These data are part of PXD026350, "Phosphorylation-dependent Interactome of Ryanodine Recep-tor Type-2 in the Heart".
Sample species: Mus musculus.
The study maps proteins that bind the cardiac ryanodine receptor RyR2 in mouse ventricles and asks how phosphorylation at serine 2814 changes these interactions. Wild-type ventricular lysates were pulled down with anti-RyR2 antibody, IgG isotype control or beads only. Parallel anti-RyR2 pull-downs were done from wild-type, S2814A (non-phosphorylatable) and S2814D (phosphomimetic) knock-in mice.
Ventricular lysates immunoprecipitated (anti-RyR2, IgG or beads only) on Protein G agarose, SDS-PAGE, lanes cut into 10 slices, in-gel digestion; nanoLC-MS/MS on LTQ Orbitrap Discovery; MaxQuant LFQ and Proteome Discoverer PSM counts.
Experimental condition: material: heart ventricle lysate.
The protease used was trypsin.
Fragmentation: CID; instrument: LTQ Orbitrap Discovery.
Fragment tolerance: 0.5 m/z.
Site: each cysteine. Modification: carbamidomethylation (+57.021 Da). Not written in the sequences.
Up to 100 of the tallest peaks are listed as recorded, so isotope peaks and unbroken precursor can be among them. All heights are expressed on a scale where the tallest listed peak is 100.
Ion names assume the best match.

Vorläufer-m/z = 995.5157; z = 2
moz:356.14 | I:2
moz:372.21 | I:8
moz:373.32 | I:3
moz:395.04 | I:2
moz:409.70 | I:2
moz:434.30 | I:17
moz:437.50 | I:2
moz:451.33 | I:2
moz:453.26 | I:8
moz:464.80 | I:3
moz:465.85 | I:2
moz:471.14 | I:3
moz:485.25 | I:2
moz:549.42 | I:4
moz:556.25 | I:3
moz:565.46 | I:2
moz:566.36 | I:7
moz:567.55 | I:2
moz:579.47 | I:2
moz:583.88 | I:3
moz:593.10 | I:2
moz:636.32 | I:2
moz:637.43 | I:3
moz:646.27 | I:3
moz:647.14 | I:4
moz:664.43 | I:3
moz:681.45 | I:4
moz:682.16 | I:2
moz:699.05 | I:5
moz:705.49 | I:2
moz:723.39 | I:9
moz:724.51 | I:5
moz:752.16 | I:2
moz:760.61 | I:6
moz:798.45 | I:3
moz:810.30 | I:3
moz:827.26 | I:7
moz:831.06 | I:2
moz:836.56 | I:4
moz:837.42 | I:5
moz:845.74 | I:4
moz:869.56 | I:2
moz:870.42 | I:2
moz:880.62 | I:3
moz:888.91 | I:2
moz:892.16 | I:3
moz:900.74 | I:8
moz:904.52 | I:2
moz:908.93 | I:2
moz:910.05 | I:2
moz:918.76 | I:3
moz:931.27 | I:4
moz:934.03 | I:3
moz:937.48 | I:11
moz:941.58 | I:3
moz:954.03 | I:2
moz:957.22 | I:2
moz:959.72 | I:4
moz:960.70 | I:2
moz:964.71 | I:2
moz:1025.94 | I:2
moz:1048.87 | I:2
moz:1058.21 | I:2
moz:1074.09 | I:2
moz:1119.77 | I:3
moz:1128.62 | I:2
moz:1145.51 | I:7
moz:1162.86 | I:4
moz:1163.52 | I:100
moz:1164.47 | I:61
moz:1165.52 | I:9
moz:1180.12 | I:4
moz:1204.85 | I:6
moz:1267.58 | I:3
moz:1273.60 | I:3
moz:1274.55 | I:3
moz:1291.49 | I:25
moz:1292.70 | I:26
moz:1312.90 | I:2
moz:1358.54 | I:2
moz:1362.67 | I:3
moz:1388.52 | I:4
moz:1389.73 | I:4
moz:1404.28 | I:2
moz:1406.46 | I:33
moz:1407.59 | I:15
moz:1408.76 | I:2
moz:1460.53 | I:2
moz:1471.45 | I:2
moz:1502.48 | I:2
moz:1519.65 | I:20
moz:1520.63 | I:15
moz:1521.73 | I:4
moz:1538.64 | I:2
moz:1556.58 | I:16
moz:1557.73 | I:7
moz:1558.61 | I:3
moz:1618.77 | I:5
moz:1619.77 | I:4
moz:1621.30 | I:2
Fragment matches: y4 at 434.30 | y6 at 636.32 | y7 at 723.39 | y9 at 937.48 | y11 at 1163.52 | y12 at 1291.49 | y13 at 1406.46 | y14 at 1519.65 | y15 at 1618.77 | b4 at 372.21 | b5 at 471.14 | b8 at 827.26 | b12 at 1267.58 | b15 at 1556.58 | y11-18 at 1145.51 | y12-18 at 1273.60 | y13-18 at 1388.52 | b5-18 at 453.26 | b6-18 at 566.36 | b7-17 at 682.16 | b8-17 at 810.30 | b15-18 at 1538.64 | a6 at 556.25 | b4 M+1 at 373.32 | b6-18 M+1 at 567.55 | y7 M+1 at 724.51 | y11 M+1 at 1164.47 | y13 M+1 at 1407.59 | y14 M+1 at 1520.63 | b15 M+1 at 1557.73 | y15 M+1 at 1619.77
Top hit: ATQAVLDKPETLSSDASTR (near certain)
Modified residues: none | Monoisotopic mass: 1989.0015 Da | Explained intensity: 64% | Bonds covered: 9 of 18 | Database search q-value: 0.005 | Specificity: one end was not made by the enzyme | Stretches of unproven order: A1-A4, P9-E10, T11-L12, S14-D15, A16-R19